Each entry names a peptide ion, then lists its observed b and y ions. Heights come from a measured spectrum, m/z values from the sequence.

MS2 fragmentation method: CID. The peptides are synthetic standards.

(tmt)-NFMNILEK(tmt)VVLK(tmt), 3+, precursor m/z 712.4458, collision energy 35
- 344.213 (20) (b1)
- 376.276 (40) (y1)
- 489.360 (49) (y2)
- 491.282 (16) (b2)
- 522.881 (42) (y5 2+)
- 587.402 (24) (y6 2+)
- 588.428 (62) (y3)
- 622.322 (16) (b3)
- 643.944 (22) (y7 2+)
- 687.497 (36) (y4)
- 700.486 (16) (y8 2+)
- 724.920 (78) (b8 2+)
- 736.365 (24) (b4)
- 757.508 (20) (y9 2+)
- 774.455 (100) (b9 2+)
- 823.028 (44) (y10 2+)
- 823.989 (91) (b10 2+)
- 849.449 (24) (b5)
- 880.531 (49) (b11 2+)
- 896.562 (40) (y11 2+)
- 962.533 (16) (b6)
- 1044.755 (7) (y5)
- 1091.576 (29) (b7)
- 1173.797 (7) (y6)
- 1286.881 (4) (y7)

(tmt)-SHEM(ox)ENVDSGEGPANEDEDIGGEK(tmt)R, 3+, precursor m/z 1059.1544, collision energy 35
- 388.235 (4) (y5 2+)
- 444.777 (44) (y6 2+)
- 454.261 (4) (b2)
- 502.290 (6) (y7 2+)
- 532.377 (6) (y2)
- 566.812 (33) (y8 2+)
- 583.304 (6) (b3)
- 594.264 (2) (b8 2+)
- 624.325 (4) (y9 2+)
- 637.780 (2) (b9 2+)
- 688.846 (2) (y10 2+)
- 730.812 (4) (b11 2+)
- 745.868 (4) (y11 2+)
- 775.462 (8) (y5)
- 829.913 (8) (y13 2+)
- 858.424 (50) (y14 2+)
- 859.382 (8) (b5)
- 888.546 (13) (y6)
- 922.945 (4) (y15 2+)
- 964.910 (4) (b16 2+)
- 973.425 (4) (b6)
- 994.972 (100) (y17 2+)
- 1003.573 (6) (y7)
- 1022.424 (4) (b17 2+)
- 1102.019 (6) (y19 2+)
- 1132.616 (2) (y8)
- 1144.458 (4) (b19 2+)
- 1159.041 (10) (y20 2+)
- 1187.520 (31) (b8)
- 1201.000 (2) (b20 2+)
- 1297.080 (4) (y22 2+)
- 1322.543 (4) (b23 2+)
- 1361.601 (6) (y23 2+)
- 1376.686 (2) (y10)
- 1430.130 (4) (y24 2+)
- 1460.616 (12) (b11)
- 1501.172 (6) (b24 2+)
- 1517.638 (6) (b12)
- 1715.840 (2) (y14)

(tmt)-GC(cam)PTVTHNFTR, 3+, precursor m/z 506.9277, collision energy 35
- 175.119 (13) (y1)
- 269.143 (1) (y4 2+)
- 276.167 (5) (y2)
- 287.192 (3) (b1)
- 337.672 (57) (y5 2+)
- 388.196 (60) (y6 2+)
- 423.235 (60) (y3)
- 437.730 (12) (y7 2+)
- 447.222 (46) (b2)
- 488.254 (5) (y8 2+)
- 491.753 (37) (b7 2+)
- 536.780 (3) (y9 2+)
- 537.278 (100) (y4)
- 544.275 (3) (b3)
- 548.774 (31) (b8 2+)
- 616.796 (5) (y10 2+)
- 622.308 (12) (b9 2+)
- 645.323 (43) (b4)
- 672.832 (19) (b10 2+)
- 674.337 (89) (y5)
- 744.391 (48) (b5)
- 775.385 (57) (y6)
- 845.439 (31) (b6)
- 874.453 (8) (y7)
- 975.501 (3) (y8)

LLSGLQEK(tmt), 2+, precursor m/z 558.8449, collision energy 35
- 227.175 (13) (b2)
- 314.207 (10) (b3)
- 371.229 (12) (b4)
- 373.734 (7) (y4 2+)
- 376.276 (68) (y1)
- 402.245 (7) (y5 2+)
- 445.761 (100) (y6 2+)
- 484.313 (29) (b5)
- 502.303 (15) (y7 2+)
- 505.318 (52) (y2)
- 612.372 (18) (b6)
- 633.377 (61) (y3)
- 741.414 (19) (b7)
- 746.461 (10) (y4)
- 803.482 (17) (y5)
- 890.514 (26) (y6)

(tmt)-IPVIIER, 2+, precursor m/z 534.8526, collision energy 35
- 175.119 (11) (y1)
- 315.203 (28) (y5 2+)
- 343.254 (47) (b1)
- 440.307 (1) (b2)
- 539.375 (3) (b3)
- 629.398 (1) (y5)
- 652.460 (18) (b4)
- 726.451 (100) (y6)
- 765.544 (10) (b5)
- 894.586 (17) (b6)

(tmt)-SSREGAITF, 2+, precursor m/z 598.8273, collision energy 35
- 267.134 (27) (y2)
- 317.202 (5) (b1)
- 345.193 (11) (b4 2+)
- 373.703 (9) (b5 2+)
- 404.234 (2) (b2)
- 409.222 (30) (b6 2+)
- 451.255 (2) (y4)
- 465.764 (50) (b7 2+)
- 508.277 (5) (y5)
- 516.288 (100) (b8 2+)
- 560.335 (7) (b3)
- 689.378 (2) (b4)
- 746.399 (2) (b5)
- 793.420 (2) (y7)
- 817.437 (11) (b6)
- 880.452 (9) (y8)
- 930.521 (27) (b7)
- 1031.568 (5) (b8)

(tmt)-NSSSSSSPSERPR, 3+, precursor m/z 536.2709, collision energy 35
- 175.119 (17) (y1)
- 214.640 (54) (y3 2+)
- 272.172 (37) (y2)
- 344.213 (14) (b1)
- 371.204 (84) (y6 2+)
- 414.720 (33) (y7 2+)
- 428.273 (19) (y3)
- 431.245 (11) (b2)
- 458.236 (29) (y8 2+)
- 501.752 (30) (y9 2+)
- 518.277 (100) (b3)
- 557.315 (7) (y4)
- 588.784 (16) (y11 2+)
- 605.309 (42) (b4)
- 632.300 (25) (y12 2+)
- 644.347 (10) (y5)
- 668.321 (45) (b11 2+)
- 692.341 (29) (b5)
- 716.847 (18) (b12 2+)
- 741.400 (42) (y6)
- 779.373 (31) (b6)
- 828.432 (11) (y7)
- 866.405 (64) (b7)
- 915.464 (2) (y8)
- 1179.533 (28) (b10)

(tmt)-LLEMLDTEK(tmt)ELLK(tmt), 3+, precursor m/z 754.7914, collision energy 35
- 343.254 (20) (b1)
- 376.276 (29) (y1)
- 456.338 (9) (b2)
- 489.360 (14) (y2)
- 544.876 (31) (y5 2+)
- 585.381 (31) (b3)
- 602.444 (15) (y3)
- 609.397 (6) (y6 2+)
- 659.921 (100) (y7 2+)
- 716.421 (13) (b4)
- 717.434 (41) (y8 2+)
- 731.486 (15) (y4)
- 766.444 (9) (b9 2+)
- 773.976 (13) (y9 2+)
- 829.505 (42) (b5)
- 830.965 (21) (b10 2+)
- 839.497 (26) (y10 2+)
- 887.507 (17) (b11 2+)
- 904.018 (13) (y11 2+)
- 944.049 (12) (b12 2+)
- 944.532 (74) (b6)
- 960.560 (27) (y12 2+)
- 1045.580 (18) (b7)
- 1088.744 (3) (y5)
- 1174.623 (7) (b8)
- 1318.835 (2) (y7)
- 1433.862 (1) (y8)

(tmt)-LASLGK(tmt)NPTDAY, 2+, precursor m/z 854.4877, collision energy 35
- 343.254 (4) (b1)
- 414.291 (3) (b2)
- 501.323 (5) (b3)
- 514.847 (4) (b6 2+)
- 566.246 (2) (y5)
- 571.869 (13) (b7 2+)
- 614.407 (4) (b4)
- 620.395 (1) (b8 2+)
- 671.429 (8) (b5)
- 728.432 (100) (b10 2+)
- 763.951 (16) (b11 2+)
- 1028.687 (3) (b6)
- 1037.547 (1) (y7)
- 1094.568 (6) (y8)
- 1142.730 (5) (b7)
- 1207.652 (2) (y9)
- 1294.684 (3) (y10)
- 1365.721 (4) (y11)

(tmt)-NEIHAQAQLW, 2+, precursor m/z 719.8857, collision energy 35
- 318.181 (3) (y2)
- 397.722 (2) (b5 2+)
- 446.240 (1) (y3)
- 461.751 (13) (b6 2+)
- 473.256 (5) (b2)
- 497.269 (15) (b7 2+)
- 517.277 (2) (y4)
- 561.299 (99) (b8 2+)
- 586.340 (9) (b3)
- 617.841 (100) (b9 2+)
- 645.336 (2) (y5)
- 723.399 (2) (b4)
- 794.436 (8) (b5)
- 853.432 (3) (y7)
- 922.494 (8) (b6)
- 966.516 (2) (y8)
- 993.531 (7) (b7)
- 1121.590 (3) (b8)

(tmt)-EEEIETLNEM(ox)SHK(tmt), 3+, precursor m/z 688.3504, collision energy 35
- 257.171 (1) (y2 2+)
- 374.205 (1) (y4 2+)
- 376.276 (5) (y1)
- 495.747 (2) (y6 2+)
- 513.335 (4) (y2)
- 600.367 (5) (y3)
- 602.813 (2) (y8 2+)
- 617.298 (2) (b3)
- 667.335 (100) (y9 2+)
- 723.877 (1) (y10 2+)
- 730.382 (2) (b4)
- 747.402 (2) (y4)
- 844.388 (2) (b12 2+)
- 859.425 (5) (b5)
- 876.445 (1) (y5)
- 960.472 (3) (b6)
- 990.488 (1) (y6)
- 1073.556 (2) (b7)
- 1187.599 (1) (b8)
- 1316.642 (2) (b9)

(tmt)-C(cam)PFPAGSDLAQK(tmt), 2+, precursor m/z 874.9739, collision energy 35
- 376.276 (18) (y1)
- 390.201 (44) (b1)
- 445.761 (1) (y6 2+)
- 487.254 (6) (b2)
- 504.334 (14) (y2)
- 558.317 (11) (y9 2+)
- 575.371 (16) (y3)
- 631.851 (4) (y10 2+)
- 634.322 (34) (b3)
- 680.377 (6) (y11 2+)
- 688.456 (50) (y4)
- 731.375 (3) (b4)
- 802.412 (13) (b5)
- 803.482 (7) (y5)
- 859.433 (6) (b6)
- 890.514 (8) (y6)
- 946.465 (4) (b7)
- 947.536 (23) (y7)
- 1018.573 (7) (y8)
- 1061.492 (54) (b8)
- 1115.626 (78) (y9)
- 1174.576 (8) (b9)
- 1245.614 (12) (b10)
- 1262.694 (6) (y10)
- 1359.747 (100) (y11)
- 1373.672 (10) (b11)